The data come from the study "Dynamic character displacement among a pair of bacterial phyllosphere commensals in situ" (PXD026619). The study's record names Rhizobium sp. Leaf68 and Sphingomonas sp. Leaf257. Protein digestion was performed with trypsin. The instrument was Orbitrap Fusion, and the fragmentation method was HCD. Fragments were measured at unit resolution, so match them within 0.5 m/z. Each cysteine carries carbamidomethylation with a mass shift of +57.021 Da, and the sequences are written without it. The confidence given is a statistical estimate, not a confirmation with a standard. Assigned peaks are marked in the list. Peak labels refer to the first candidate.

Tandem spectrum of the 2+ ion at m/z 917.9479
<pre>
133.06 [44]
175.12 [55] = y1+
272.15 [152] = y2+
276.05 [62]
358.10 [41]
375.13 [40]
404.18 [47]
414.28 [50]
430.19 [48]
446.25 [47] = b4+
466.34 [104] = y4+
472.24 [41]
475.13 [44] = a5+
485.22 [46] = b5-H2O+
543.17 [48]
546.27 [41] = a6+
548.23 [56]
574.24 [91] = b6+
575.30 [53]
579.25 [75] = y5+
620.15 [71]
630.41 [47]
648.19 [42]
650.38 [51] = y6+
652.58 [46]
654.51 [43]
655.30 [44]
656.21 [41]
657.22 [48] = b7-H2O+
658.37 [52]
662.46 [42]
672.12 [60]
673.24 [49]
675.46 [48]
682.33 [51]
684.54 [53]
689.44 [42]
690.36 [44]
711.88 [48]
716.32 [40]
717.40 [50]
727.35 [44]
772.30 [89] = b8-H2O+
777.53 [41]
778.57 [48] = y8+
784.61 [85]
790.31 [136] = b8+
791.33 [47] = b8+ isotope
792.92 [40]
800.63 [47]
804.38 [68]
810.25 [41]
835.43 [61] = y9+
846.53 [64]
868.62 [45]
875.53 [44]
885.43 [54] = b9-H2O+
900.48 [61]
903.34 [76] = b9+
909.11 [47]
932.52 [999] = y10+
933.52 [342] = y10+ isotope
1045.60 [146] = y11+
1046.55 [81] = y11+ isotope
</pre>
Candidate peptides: {"VACDGATDIPGGAALGHPR": "99%"}
PTMs: only the fixed ones | Theoretical neutral mass: 1833.8792 Da | Bond coverage: 11 of 18 | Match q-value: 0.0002 | Observed mass: 1833.881 Da